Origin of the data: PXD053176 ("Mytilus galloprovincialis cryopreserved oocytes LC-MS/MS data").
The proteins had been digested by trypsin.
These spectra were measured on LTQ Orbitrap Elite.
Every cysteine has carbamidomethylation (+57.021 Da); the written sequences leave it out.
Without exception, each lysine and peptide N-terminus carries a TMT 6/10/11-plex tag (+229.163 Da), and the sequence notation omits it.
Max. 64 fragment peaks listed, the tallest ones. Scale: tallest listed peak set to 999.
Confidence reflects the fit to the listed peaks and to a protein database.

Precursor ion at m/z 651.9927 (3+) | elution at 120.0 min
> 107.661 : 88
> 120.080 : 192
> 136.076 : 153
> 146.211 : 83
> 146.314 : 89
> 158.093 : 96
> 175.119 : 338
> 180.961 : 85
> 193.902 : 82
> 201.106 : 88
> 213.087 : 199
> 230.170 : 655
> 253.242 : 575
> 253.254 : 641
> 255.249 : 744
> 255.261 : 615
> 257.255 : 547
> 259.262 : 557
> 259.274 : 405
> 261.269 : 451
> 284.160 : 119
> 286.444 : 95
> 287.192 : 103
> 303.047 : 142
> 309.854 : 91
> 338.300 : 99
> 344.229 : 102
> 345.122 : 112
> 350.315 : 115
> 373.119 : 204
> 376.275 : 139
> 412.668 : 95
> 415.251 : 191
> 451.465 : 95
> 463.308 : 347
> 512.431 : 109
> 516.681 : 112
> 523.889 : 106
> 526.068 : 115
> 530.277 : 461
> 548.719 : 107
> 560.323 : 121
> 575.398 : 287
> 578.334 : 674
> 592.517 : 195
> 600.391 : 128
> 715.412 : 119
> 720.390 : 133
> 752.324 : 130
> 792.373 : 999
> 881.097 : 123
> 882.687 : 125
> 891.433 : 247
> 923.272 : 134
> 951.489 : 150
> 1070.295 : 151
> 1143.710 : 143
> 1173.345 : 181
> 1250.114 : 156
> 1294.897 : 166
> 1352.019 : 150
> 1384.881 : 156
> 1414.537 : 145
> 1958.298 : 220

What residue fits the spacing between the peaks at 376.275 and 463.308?
The difference is 87.033, which corresponds to serine (S), residue mass 87.032.

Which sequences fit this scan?
1. GQDFDVPDCIDSK	0.99

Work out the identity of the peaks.
120.080 (imm. F) | 230.170 (whole tag) | 287.192 (b1) | 373.119 (internal-PDC) | 376.275 (y1) | 415.251 (b2) | 463.308 (y2) | 530.277 (b3) | 560.323 (y3-H2O) | 578.334 (y3) | 792.373 (b5) | 891.433 (b6)

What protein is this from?
MANSC domain-containing protein (MGAL_10B026579, A0A8B6HRZ2), residues 305 to 317; it is shared, with other genes numbering 1.

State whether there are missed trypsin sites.
Zero.

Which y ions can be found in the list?
y1, y2 and y3.

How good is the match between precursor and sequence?
Computed m/z 651.9925, giving +0.4 ppm error.